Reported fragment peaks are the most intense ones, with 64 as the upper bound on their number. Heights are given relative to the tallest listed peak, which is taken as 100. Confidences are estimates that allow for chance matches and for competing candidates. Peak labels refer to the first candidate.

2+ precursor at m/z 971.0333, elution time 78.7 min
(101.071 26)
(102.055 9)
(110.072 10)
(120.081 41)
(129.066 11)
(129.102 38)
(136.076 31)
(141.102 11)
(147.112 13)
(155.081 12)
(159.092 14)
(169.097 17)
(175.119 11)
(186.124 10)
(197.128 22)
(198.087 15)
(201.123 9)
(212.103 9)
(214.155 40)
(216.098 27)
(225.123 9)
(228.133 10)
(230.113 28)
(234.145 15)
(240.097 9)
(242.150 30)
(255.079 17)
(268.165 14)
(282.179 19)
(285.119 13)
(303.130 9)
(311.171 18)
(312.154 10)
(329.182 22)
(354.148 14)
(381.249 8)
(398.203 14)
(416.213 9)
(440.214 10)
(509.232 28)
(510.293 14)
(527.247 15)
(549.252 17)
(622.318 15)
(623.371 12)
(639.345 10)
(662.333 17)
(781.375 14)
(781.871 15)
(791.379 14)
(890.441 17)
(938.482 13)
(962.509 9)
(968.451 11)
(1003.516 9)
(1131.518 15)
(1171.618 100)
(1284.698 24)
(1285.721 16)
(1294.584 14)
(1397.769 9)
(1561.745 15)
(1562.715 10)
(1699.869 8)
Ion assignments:
ion	m/z
y1+ +K	147.11
y2+ +S	234.15
y5+ +AED	549.25
y6+ +L	662.33
y7+ +E	791.38
y8+ +V	890.44
y9+ +I	1003.52
y11+ +PA	1171.62
y12+ +L	1284.70
y13+ +L	1397.77
b2+ +QL	242.15
b3+ +S	329.18
y1-H2O+	129.10
b2-NH3+	225.12
b3-H2O+	311.17
b3-NH3+	312.15
b4-NH3+	440.21
b5-NH3+	527.25
b6-H2O+	639.35
a1+	101.07
a2+	214.16
parent-NH3++	962.51
internal LPA	282.18
internal SQS-H2O	285.12
internal SQS	303.13
internal PAIV	381.25
internal LSQS	416.21
internal PAIVE	510.29
internal PAIVEL	623.37
imm. E	102.06
Sequence: QLSQSLLPAIVELAEDSK [confident]
PTMs: none; Chemical formula: C85H145N21O30; Monoisotopic mass: 1940.0466 Da; Error: +2.8 ppm; Share of listed intensity explained: 52%; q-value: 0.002; Measured neutral mass: 1940.052 Da; Stretches of unproven order: Q1-L2, Q4-S5, P8-A9, A14-D16

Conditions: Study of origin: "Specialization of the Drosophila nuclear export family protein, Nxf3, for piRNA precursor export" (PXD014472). The sample derives from Drosophila melanogaster. Sample details: strain: w1118; material: ovary; genotype: wild type (control); time: 3-5 days old; treatment: Nxf3 immunoprecipitation; extract: anti-Nxf3 immunoprecipitate, on-bead trypsin digest. Cleaved with trypsin. Instrument used: Q Exactive HF. Fragmentation used: HCD.